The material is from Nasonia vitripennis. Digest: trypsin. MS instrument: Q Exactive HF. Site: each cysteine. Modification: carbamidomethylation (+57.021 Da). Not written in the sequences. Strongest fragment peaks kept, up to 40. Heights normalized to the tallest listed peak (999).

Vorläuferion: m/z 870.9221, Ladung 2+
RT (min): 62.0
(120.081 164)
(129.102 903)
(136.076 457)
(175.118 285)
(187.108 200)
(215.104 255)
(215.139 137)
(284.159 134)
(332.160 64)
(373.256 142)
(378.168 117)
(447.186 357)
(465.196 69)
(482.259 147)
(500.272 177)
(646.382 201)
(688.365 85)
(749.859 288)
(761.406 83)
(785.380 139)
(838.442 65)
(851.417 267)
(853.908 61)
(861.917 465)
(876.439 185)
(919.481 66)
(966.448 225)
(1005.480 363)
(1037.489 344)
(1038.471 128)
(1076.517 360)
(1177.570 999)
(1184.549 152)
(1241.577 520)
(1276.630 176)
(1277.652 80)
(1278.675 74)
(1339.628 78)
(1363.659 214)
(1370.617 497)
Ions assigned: 136.08 imm(Y) | 175.12 y1 | 187.11 a2 | 215.10 b2 | 215.14 int. TI | 378.17 b3 | 447.19 b4-H2O | 465.20 b4 | 646.38 y6 | 761.41 y7 | 861.92 prec-H2O^2 | 876.44 y8 | 1005.48 y9 | 1076.52 y10 | 1177.57 y11 | 1276.63 y12 | 1363.66 y13
Putative peptide: DVYSVTAEDDGTITVR (very strong, 99%)
Mods: none
Chemical formula: C73H117N19O30
Monoisotopic mass: 1739.8214 Da
Mass error: +4.7 ppm
Backbone bonds with an ion: 10 of 15
Protein match: Protein DPCD (A0A7M7TEQ9)
Position in protein: 106-121
Species: Nasonia vitripennis
Observed mass: 1739.830 Da
Residues whose order the peaks leave open: D1-V2, G11-V15